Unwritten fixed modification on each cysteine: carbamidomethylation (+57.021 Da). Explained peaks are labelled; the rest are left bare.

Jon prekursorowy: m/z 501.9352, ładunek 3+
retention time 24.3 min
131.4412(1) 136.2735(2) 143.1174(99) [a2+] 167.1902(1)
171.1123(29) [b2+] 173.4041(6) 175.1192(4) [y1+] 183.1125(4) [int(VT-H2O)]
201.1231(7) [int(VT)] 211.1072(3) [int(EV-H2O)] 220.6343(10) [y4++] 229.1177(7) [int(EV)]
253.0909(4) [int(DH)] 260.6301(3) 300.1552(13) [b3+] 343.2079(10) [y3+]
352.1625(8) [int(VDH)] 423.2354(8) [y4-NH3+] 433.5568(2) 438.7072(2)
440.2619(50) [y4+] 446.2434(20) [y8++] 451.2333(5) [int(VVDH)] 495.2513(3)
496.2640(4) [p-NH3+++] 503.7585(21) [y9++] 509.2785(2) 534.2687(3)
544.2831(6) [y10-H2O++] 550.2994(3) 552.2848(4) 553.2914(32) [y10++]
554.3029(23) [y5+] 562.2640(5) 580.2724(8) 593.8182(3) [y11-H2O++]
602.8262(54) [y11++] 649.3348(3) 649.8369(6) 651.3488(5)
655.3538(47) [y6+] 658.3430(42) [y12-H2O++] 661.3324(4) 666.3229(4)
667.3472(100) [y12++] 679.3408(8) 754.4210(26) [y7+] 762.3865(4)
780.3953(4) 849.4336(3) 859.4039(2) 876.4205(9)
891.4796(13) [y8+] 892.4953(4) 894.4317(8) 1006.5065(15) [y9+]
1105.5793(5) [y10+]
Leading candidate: GIEVVDHVTNPPAR [99%]
Mods: none; Chemical formula: C65H106N20O21; Theoretical neutral mass: 1502.7841 Da; Precursor mass error: -0.2 ppm; Bonds covered: 11 of 13; Species: Ferrimicrobium acidiphilum; Order not shown by the fragments: G1-I2, P12-A13

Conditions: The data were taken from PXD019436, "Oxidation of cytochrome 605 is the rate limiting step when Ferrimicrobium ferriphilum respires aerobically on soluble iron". Biological source: Ferrimicrobium acidiphilum DSM 19497. Recorded for this sample: strain: DSM 19497; material: cells. The digestion used trypsin. Note that the data were acquired on Orbitrap Fusion with HCD fragmentation.